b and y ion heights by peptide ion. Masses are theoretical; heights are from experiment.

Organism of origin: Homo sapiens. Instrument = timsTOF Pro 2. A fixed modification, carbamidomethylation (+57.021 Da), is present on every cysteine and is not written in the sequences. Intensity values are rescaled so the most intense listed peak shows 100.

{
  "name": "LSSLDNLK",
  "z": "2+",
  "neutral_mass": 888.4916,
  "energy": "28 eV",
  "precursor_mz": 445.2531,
  "msms": [[374.2398, 100.0, "y3"], [489.2667, 72.4, "y4"], [689.3828, 64.2, "y6"], [602.3508, 59.3, "y5"], [288.1554, 55.3, "b3"], [776.4149, 52.8, "y7"], [260.1969, 39.0, "y2"], [516.2664, 18.7, "b5"], [630.3093, 8.1, "b6"]]
}

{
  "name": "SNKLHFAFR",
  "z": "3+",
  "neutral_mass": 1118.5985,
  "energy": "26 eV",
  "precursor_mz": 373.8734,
  "msms": [[322.1874, 100.0, "y2"], [330.1772, 97.1, "b3"], [918.5308, 91.4, "y7"], [393.2245, 77.1, "y3"], [540.2929, 74.3, "y4"], [677.3518, 50.0, "y5"], [790.4359, 44.3, "y6"]]
}

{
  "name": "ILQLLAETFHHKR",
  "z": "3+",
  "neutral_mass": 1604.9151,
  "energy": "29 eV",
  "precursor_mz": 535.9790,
  "msms": [[477.7488, 100.0, "y7++"], [577.3317, 75.5, "y4"], [954.4904, 54.7, "y7"], [303.2139, 50.9, "y2"], [1025.5276, 45.3, "y8"], [746.9228, 38.7, "y12++"], [569.8094, 31.1, "y9++"], [1138.6116, 22.6, "y9"], [227.1754, 21.7, "b2"], [440.2728, 11.3, "y3"], [690.3807, 11.3, "y11++"], [626.3515, 10.4, "y10++"], [513.2674, 9.4, "y8++"], [724.4001, 9.4, "y5"]]
}

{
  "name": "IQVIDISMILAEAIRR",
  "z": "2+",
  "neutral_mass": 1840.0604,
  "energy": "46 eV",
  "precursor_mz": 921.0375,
  "msms": [[1387.7726, 100.0, "y12"], [1599.9250, 91.8, "y14"], [341.2183, 87.7, "b3"], [444.3041, 68.5, "y3"], [569.3293, 61.6, "b5"], [1159.6616, 60.3, "y10"], [1666.9561, 58.9, "b15"], [644.3839, 54.8, "y5"], [515.3412, 39.7, "y4"], [242.1499, 37.0, "b2"], [682.4134, 34.3, "b6"], [1013.5700, 34.3, "b9"], [1126.6541, 28.8, "b10"], [715.4210, 16.4, "y6"], [1326.7338, 15.1, "b12"], [900.4859, 13.7, "b8"], [1072.6295, 13.7, "y9"], [1272.7456, 13.7, "y11"]]
}

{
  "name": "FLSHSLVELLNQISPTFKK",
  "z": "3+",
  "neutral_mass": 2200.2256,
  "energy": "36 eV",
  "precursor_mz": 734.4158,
  "msms": [[392.7213, 100.0, "b7++"], [570.3266, 98.7, "b10++"], [685.3668, 90.8, "b6"], [913.4778, 88.1, "b8"], [691.3774, 71.0, "b12++"], [927.5278, 68.4, "y16++"], [485.2507, 65.8, "b4"], [948.5513, 65.8, "y8"], [275.2078, 63.1, "y2"], [971.0438, 63.1, "y17++"], [1288.7623, 55.3, "y11"], [1026.5619, 52.6, "b9"], [1062.5942, 44.7, "y9"], [820.4927, 43.4, "y7"], [457.2425, 42.1, "b8++"], [572.2827, 39.5, "b5"], [531.8007, 35.5, "y9++"], [513.7845, 34.2, "b9++"], [1516.8734, 34.2, "y13"], [523.3239, 31.6, "y4"], [1381.7474, 31.6, "b12"], [261.1598, 30.3, "b2"], [1175.6783, 30.3, "y10"], [707.4086, 29.0, "y6"], [1253.6888, 27.6, "b11"], [620.3766, 18.4, "y5"], [784.4352, 15.8, "b7"], [422.2762, 13.2, "y3"], [1027.5858, 13.2, "y18++"], [1139.6459, 13.2, "b10"]]
}

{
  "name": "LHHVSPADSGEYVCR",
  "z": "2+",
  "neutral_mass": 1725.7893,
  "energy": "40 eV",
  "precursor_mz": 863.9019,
  "msms": [[388.2092, 100.0, "b3"], [574.3096, 78.2, "b5"], [1153.4943, 65.5, "y10"], [487.2776, 63.0, "b4"], [1240.5262, 56.3, "y11"], [944.4584, 53.8, "b9"], [1476.6536, 51.3, "y13"], [783.3454, 37.8, "y6"], [1339.5947, 35.3, "y12"], [251.1503, 32.8, "b2"], [870.3774, 31.9, "y7"], [1130.5225, 31.1, "b11"], [335.1496, 19.3, "y2"], [985.4044, 17.7, "y8"], [597.2814, 10.9, "y4"], [857.4265, 10.9, "b8"], [742.3995, 9.2, "b7"], [1056.4415, 9.2, "y9"], [434.2180, 8.4, "y3"]]
}

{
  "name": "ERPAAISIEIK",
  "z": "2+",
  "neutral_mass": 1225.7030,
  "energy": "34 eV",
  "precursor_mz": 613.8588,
  "msms": [[941.5666, 100.0, "y9"], [260.1969, 82.3, "y2"], [389.2395, 80.7, "y3"], [967.5208, 70.9, "b9"], [502.3235, 66.1, "y4"], [838.4781, 64.5, "b8"], [589.3555, 62.9, "y5"], [638.3621, 51.6, "b6"], [725.3940, 19.4, "b7"], [1080.6047, 16.1, "b10"]]
}

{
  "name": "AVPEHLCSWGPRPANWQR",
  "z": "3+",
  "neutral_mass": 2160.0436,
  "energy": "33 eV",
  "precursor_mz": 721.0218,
  "msms": [[677.8418, 100.0, "y11++"], [771.3896, 98.6, "y6"], [647.3511, 79.7, "b6"], [882.9286, 79.7, "y14++"], [814.3992, 67.6, "y13++"], [534.2671, 55.4, "b5"], [634.3258, 51.4, "y10++"], [603.2997, 36.5, "y4"], [947.4499, 36.5, "y15++"], [757.8571, 31.1, "y12++"], [995.9763, 31.1, "y16++"]]
}

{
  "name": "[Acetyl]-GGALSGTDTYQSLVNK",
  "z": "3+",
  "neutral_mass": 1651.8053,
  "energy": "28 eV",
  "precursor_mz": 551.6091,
  "msms": [[534.2720, 100.0, "y9++"], [426.2347, 52.0, "y7++"], [1067.5367, 44.0, "y9"], [688.3988, 22.0, "y6"]]
}

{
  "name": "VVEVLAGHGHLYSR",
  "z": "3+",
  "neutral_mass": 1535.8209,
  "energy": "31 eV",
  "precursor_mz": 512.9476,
  "msms": [[732.3787, 100.0, "y6"], [555.7938, 87.7, "y10++"], [499.2518, 79.8, "y9++"], [675.3573, 69.5, "y5"], [538.2984, 62.6, "y4"], [997.4962, 52.1, "y9"], [463.7332, 44.7, "y8++"], [435.2225, 43.9, "y7++"], [605.3280, 37.1, "y11++"], [926.4591, 31.6, "y8"], [869.4377, 28.9, "y7"], [425.2143, 28.1, "y3"], [1110.5803, 27.5, "y10"], [262.1510, 26.4, "y2"], [366.6930, 15.8, "y6++"], [669.8493, 15.8, "y12++"], [328.1867, 15.5, "b3"], [427.2551, 15.5, "b4"], [719.3835, 13.1, "y13++"], [338.1823, 10.9, "y5++"], [1209.6487, 10.4, "y11"], [540.3392, 6.8, "b5"], [999.5370, 3.3, "b10"]]
}

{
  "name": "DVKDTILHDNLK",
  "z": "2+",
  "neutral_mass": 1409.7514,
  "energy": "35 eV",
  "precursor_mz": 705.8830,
  "msms": [[953.5414, 100.0, "y8"], [489.2667, 94.0, "y4"], [374.2398, 70.2, "y3"], [1037.5262, 66.7, "b9"], [626.3256, 61.9, "y5"], [1264.6532, 56.0, "b11"], [1068.5684, 54.8, "y9"], [1196.6633, 54.8, "y10"], [458.2245, 35.7, "b4"], [672.3563, 28.6, "b6"], [852.4938, 28.6, "y7"], [922.4993, 28.6, "b8"], [739.4097, 26.2, "y6"], [559.2722, 13.1, "b5"], [260.1969, 11.9, "y2"], [785.4404, 11.9, "b7"]]
}

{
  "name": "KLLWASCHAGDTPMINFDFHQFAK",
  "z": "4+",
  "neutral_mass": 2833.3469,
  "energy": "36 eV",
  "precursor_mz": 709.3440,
  "msms": [[1067.5455, 100.0, "b9"], [389.2057, 84.1, "y6++"], [699.3372, 78.4, "y11++"], [620.3006, 75.0, "b11++"], [1147.5095, 75.0, "y20++"], [218.1499, 70.5, "y2"], [892.4312, 55.7, "y7"], [355.2704, 54.5, "b3"], [630.3358, 54.5, "y5"], [670.8244, 50.0, "b12++"], [541.3497, 43.2, "b4"], [1171.5459, 39.8, "b20++"], [784.8710, 37.5, "b14++"], [1039.4996, 33.0, "y8"], [534.2764, 26.1, "b9++"], [841.4131, 26.1, "b15++"], [1340.6416, 26.1, "b12"], [577.2749, 23.9, "y9++"], [777.4042, 23.9, "y6"], [859.4495, 23.9, "b7"], [633.8170, 14.8, "y10++"], [747.8635, 13.6, "y12++"], [719.3508, 12.5, "b13++"], [919.9302, 12.5, "y16++"], [493.2769, 11.4, "y4"]]
}

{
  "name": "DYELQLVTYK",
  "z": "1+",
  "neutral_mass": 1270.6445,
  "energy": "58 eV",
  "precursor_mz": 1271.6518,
  "msms": [[623.3763, 100.0, "y5"], [751.4349, 71.4, "y6"], [1156.6249, 71.4, "y9"], [649.2828, 67.9, "b5"], [861.4352, 64.3, "b7"], [762.3668, 54.8, "b6"], [510.2922, 52.4, "y4"], [408.1401, 45.2, "b3"], [521.2242, 41.7, "b4"], [962.4829, 14.3, "b8"], [1125.5463, 14.3, "b9"], [411.2238, 11.9, "y3"]]
}